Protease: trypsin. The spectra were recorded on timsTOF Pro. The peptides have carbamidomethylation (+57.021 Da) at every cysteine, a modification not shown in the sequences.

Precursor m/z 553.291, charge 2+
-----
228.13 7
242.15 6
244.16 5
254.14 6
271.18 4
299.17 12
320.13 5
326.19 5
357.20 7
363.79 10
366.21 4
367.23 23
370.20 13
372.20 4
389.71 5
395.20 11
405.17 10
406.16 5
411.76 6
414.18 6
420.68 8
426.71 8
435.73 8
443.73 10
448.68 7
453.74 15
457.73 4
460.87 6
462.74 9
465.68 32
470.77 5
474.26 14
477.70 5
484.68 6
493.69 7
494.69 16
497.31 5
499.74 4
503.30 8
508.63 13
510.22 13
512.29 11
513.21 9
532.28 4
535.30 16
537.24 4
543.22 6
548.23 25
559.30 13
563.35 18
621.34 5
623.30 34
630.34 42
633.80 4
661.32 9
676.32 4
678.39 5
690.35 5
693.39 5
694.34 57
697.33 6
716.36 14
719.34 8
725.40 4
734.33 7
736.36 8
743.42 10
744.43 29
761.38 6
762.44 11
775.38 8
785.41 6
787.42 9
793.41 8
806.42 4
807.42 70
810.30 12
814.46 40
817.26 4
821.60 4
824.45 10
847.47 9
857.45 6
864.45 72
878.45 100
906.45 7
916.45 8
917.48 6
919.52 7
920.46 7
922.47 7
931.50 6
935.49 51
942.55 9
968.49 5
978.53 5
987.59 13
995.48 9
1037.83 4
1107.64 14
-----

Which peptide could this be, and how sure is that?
{"AGVALALDTM(+15.99)K": "98%"}

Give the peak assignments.
395.20	y3+
510.22	y4+
623.30	y5+
694.34	y6+
807.42	y7+
878.45	y8+
228.13	b3+
299.17	b4+
559.30	y5-CH4SO+
630.34	y6-CH4SO+
676.32	y6-H2O+
743.42	y7-CH4SO+
814.46	y8-CH4SO+
693.39	b8-H2O+

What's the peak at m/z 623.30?
m/z 623.30, ion y5+, the last 5 residues (LDTMK), charge 1+.